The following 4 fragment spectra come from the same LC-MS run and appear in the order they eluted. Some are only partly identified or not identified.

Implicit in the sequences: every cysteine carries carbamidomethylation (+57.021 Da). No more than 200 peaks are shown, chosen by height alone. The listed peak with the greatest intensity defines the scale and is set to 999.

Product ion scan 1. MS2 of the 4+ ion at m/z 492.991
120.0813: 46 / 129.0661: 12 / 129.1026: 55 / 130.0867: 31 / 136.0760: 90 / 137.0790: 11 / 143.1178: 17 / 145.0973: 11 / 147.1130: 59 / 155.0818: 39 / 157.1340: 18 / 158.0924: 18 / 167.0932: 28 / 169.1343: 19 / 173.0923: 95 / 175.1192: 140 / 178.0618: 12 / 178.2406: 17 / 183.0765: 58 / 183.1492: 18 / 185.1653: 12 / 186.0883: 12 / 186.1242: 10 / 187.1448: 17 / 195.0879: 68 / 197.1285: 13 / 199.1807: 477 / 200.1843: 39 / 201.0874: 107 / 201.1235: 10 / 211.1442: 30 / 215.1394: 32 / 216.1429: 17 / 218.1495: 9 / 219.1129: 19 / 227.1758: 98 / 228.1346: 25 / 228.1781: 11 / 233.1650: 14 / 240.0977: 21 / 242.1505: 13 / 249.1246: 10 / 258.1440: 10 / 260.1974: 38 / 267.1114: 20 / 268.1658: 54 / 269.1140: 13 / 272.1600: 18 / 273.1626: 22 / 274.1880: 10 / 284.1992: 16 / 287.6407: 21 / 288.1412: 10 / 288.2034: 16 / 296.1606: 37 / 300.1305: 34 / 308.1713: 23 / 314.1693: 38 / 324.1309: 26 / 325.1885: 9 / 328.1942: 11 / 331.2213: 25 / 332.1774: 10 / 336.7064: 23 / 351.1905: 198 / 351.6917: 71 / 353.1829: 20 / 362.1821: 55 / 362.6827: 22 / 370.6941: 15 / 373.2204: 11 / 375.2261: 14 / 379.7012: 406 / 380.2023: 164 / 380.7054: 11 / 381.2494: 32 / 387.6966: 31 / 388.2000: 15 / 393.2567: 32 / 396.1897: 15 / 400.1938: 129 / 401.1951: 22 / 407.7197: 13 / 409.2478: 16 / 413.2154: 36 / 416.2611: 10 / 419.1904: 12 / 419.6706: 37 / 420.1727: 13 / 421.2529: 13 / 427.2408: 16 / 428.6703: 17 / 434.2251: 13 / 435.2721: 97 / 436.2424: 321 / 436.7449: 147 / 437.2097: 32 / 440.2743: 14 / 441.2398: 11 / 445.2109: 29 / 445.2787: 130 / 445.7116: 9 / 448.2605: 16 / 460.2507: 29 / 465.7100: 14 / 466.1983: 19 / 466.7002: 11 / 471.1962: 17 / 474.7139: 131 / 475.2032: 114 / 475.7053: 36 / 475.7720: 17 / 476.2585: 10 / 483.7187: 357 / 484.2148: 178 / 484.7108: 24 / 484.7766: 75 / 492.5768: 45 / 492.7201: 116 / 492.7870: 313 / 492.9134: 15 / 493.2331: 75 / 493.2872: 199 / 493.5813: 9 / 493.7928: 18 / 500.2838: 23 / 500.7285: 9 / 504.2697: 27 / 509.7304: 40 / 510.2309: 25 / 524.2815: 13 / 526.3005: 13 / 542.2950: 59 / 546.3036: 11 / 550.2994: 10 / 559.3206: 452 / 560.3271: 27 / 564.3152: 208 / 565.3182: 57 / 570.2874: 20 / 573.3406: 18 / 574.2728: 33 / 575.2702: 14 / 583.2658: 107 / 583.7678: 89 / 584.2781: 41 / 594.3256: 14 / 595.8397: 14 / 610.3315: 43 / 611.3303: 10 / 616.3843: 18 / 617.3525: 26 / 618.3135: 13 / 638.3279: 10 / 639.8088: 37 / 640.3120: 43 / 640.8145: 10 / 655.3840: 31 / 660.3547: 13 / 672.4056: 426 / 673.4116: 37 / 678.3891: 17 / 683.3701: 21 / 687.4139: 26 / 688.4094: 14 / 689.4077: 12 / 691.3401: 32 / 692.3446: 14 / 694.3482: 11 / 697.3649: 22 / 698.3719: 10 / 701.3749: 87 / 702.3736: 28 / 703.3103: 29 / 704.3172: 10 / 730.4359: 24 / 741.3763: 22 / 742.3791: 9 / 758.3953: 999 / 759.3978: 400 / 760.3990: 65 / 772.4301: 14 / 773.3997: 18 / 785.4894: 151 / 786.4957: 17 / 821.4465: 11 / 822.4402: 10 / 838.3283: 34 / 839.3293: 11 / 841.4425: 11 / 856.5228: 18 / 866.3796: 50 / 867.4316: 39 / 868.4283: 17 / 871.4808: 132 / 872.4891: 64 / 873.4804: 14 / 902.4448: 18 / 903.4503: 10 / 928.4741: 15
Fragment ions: 175.1192: y1 +R, 331.2213: y2 +R, 387.6966: y6^2, 445.2109: y7^2 +D, 509.7304: y8^2 +E, 583.2658: y9^2 +F, 639.8088: y10^2 +I, 691.3401: b6, 158.0924: y1-NH3, 500.7285: y8-H2O^2, 120.0813: imm. F, 136.0760: imm. Y, 137.0790: imm. Y iso1, 388.2000: y6^2 iso1, 445.7116: y7^2 iso1, 510.2309: y8^2 iso1, 583.7678: y9^2 iso1, 640.3120: y10^2 iso1, 640.8145: y10^2 iso2, 692.3446: b6 iso1
ID: YKQDGVIFEDQEADRR
Reliability: moderate, 80%
Other candidates: other [very low, 20%]
Precursor neutral mass: 1967.935 Da
Another precursor seems to contribute: IIGHEFIR/2 at m/z 492.78, with 227.1758: b2, 284.1992: b3, 288.2034: y2, 421.2529: b4, 435.2721: y3, 550.2994: b5, 564.3152: y4, 697.3649: b6, 701.3749: y5, 758.3953: y6, 871.4808: y7

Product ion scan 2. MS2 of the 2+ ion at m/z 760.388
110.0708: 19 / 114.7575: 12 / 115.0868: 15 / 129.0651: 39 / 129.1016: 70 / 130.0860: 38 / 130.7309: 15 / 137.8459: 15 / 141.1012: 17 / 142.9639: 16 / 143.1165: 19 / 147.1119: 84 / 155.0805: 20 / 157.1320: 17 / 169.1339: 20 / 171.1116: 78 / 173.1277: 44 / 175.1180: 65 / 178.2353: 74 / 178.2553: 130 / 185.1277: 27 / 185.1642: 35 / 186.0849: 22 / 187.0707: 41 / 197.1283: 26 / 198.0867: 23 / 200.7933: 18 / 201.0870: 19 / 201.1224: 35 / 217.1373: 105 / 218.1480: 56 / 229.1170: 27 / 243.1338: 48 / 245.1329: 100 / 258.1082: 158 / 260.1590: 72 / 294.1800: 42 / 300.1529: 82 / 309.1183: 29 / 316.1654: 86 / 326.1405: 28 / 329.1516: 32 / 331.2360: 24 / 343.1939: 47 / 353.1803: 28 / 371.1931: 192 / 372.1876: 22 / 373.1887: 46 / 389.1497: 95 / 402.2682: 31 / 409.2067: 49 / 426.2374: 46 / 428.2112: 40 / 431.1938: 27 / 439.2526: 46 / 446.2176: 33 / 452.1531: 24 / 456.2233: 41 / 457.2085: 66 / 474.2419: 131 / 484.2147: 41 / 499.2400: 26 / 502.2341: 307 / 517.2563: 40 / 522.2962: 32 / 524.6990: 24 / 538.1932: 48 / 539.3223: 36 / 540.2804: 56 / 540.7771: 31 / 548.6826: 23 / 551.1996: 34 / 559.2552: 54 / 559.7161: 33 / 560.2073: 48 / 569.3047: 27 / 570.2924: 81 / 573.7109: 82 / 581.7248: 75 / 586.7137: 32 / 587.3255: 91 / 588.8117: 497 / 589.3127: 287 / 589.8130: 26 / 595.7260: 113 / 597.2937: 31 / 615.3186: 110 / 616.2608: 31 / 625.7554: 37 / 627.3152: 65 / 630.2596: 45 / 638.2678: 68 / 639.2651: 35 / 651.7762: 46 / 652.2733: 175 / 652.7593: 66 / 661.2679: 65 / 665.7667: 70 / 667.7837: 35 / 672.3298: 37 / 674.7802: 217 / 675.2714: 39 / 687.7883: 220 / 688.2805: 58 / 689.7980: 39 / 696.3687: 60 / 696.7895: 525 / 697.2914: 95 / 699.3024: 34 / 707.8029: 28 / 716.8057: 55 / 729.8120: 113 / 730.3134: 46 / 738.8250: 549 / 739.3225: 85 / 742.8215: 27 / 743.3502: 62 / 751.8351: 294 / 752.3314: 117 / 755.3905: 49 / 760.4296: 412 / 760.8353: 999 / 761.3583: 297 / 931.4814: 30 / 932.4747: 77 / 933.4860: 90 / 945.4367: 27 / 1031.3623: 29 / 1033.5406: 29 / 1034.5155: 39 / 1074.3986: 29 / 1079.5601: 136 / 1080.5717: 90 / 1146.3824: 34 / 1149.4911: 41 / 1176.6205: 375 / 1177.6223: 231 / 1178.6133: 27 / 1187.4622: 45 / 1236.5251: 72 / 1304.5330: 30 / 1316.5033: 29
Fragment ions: 175.1180: y1 +R, 570.2924: y4 +FTF, 627.3152: y5 +G, 755.3905: y6 +Q, 1079.5601: y9 +PVQ, 540.2804: y9^2, 1176.6205: y10 +P, 588.8117: y10^2, 696.3687: y13^2 +GSA, 129.0651: b2 +GA, 186.0849: b3 +G, 615.3186: y11-H2O^2, 326.1405: b5-H2O, 932.4747: b11-H2O, 540.7771: y9^2 iso1, 589.3127: y10^2 iso1, 589.8130: y10^2 iso2, 933.4860: b11-H2O iso1, 1080.5717: y9 iso1, 1177.6223: y10 iso1
ID: GAGSAPPVQQGFTFR
Reliability: low, 60%
Other candidates: other [low, 40%]
Precursor neutral mass: 1518.761 Da

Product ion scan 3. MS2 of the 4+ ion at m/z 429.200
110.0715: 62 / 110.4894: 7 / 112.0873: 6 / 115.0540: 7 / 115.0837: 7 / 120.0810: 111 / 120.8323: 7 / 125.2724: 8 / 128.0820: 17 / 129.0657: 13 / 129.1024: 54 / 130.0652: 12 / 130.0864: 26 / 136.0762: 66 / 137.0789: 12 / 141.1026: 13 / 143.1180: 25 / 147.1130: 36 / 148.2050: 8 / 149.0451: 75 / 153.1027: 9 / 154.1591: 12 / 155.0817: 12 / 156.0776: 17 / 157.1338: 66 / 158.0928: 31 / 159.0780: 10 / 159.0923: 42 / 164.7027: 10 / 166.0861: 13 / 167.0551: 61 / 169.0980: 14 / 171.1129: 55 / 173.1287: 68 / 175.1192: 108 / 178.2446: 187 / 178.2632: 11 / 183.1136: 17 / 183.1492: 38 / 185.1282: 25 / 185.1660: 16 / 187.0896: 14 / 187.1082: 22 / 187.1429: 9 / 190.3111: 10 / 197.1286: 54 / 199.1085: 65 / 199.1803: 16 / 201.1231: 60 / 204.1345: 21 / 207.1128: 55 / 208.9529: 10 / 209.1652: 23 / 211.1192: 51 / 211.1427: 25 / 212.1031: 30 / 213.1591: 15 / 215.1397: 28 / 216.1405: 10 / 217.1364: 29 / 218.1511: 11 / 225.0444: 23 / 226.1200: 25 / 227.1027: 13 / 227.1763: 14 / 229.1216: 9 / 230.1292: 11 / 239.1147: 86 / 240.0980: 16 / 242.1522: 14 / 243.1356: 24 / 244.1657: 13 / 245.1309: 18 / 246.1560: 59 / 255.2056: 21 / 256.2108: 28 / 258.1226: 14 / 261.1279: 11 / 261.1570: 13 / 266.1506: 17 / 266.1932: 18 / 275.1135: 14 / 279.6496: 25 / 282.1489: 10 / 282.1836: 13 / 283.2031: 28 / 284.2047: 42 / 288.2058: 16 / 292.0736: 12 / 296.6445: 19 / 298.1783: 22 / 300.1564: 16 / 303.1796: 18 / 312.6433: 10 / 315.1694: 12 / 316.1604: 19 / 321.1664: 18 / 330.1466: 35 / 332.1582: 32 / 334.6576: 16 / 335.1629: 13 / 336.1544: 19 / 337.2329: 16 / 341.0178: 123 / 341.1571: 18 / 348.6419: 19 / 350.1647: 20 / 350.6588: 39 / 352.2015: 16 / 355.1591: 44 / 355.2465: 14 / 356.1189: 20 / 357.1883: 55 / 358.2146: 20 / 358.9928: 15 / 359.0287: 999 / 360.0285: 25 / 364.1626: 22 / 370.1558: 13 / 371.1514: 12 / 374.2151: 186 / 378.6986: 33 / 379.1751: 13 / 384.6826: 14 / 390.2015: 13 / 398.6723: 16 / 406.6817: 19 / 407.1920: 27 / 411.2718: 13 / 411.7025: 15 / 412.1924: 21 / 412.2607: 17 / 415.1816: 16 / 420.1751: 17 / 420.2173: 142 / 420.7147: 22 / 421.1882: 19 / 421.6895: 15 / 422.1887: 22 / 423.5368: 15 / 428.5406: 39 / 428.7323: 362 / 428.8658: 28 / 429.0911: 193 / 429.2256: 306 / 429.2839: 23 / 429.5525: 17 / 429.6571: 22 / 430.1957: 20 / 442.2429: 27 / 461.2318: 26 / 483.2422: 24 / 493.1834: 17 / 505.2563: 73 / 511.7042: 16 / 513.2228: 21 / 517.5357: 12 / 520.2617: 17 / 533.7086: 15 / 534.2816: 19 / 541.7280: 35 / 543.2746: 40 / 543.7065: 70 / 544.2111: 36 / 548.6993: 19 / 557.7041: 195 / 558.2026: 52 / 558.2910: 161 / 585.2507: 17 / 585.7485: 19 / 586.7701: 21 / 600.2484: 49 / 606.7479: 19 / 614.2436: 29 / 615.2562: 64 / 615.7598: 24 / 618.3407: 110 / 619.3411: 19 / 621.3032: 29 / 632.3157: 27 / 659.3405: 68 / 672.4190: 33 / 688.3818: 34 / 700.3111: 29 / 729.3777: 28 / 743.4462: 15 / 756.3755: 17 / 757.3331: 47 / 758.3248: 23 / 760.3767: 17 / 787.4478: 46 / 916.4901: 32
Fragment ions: none made
ID: none found
Precursor neutral mass: 1712.771 Da

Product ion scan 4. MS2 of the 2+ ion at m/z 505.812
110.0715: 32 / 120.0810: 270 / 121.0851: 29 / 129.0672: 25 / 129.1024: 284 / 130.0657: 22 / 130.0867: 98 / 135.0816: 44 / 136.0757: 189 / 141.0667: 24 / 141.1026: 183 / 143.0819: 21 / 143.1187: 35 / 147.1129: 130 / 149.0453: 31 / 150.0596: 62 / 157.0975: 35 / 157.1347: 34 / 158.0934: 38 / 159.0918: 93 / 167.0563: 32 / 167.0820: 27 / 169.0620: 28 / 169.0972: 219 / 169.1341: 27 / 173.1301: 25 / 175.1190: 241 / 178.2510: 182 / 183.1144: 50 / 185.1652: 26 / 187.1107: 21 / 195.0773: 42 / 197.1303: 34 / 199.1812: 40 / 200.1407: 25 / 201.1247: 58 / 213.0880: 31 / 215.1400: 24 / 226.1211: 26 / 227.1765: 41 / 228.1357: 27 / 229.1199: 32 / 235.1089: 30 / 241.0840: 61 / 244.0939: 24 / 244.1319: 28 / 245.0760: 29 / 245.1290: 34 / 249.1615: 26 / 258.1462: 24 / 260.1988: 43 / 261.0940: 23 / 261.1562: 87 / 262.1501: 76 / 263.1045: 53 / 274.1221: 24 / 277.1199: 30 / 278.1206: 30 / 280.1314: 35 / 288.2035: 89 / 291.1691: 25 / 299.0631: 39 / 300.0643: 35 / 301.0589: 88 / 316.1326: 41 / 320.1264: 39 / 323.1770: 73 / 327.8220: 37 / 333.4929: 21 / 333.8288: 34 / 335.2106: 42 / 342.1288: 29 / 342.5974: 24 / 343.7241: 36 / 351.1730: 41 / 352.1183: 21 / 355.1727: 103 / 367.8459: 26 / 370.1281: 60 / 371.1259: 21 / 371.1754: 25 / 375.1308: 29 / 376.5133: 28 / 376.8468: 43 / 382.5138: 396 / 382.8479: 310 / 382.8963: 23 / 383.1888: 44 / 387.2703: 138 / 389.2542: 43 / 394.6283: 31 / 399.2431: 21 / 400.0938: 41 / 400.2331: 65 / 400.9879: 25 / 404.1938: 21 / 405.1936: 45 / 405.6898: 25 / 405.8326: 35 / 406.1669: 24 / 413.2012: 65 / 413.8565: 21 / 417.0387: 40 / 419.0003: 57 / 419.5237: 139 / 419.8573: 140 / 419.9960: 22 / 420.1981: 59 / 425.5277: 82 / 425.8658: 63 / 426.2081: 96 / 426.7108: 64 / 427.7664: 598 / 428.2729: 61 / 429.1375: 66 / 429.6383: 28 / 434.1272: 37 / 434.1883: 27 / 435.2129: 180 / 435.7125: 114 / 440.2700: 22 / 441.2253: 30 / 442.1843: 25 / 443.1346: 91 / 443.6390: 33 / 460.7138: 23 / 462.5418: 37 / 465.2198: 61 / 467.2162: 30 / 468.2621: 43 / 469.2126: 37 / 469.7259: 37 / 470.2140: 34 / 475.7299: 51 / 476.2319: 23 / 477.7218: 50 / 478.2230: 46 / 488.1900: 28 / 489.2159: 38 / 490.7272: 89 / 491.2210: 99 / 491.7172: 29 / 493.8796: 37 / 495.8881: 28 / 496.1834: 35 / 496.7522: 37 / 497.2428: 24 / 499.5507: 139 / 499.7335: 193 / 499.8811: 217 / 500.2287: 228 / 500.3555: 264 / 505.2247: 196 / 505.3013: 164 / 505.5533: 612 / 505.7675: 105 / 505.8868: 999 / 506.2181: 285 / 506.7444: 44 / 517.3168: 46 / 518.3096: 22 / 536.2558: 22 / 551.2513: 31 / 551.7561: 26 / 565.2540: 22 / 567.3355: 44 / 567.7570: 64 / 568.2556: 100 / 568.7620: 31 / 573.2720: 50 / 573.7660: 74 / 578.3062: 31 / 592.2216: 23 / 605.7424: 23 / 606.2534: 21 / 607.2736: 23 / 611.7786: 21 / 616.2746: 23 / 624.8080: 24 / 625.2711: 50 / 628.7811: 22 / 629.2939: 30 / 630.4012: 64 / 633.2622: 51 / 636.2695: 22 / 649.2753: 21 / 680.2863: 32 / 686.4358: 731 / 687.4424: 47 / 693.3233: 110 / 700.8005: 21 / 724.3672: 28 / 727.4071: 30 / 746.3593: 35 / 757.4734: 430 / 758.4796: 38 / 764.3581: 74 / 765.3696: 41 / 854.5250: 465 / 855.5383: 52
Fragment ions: 175.1190: y1 +R, 288.2035: y2 +I, 387.2703: y3 +V, 500.3555: y4 +L, 686.4358: y5 +W, 343.7241: y5^2, 757.4734: y6 +A, 854.5250: y7 +P, 427.7664: y7^2, 157.0975: b2 +GV, 158.0934: y1-NH3, 335.2106: y5-NH3^2, 129.1024: a2, 468.2621: PAWL internal, 159.0918: imm. W, 687.4424: y5 iso1, 758.4796: y6 iso1
ID: GVPAWLVIR
Reliability: very high, 98%
Other candidates: -
Share of listed intensity explained: 23%
Bonds covered: 7 of 8
Precursor neutral mass: 1009.609 Da
Order taken from the database: G1-V2

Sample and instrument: This sample is of Moorella thermoacetica ATCC 39073 origin. Proteomics of the Moorella thermoacetica-CdS photosynthetic biohybrid system, aiming to clarify electron transport, CO2 fixation and energy production. Conditions of this sample: strain: ATCC 39073. The peptides come from proteins digested with trypsin. The fragmentation method was HCD, and the measurements were made on Orbitrap Fusion Lumos.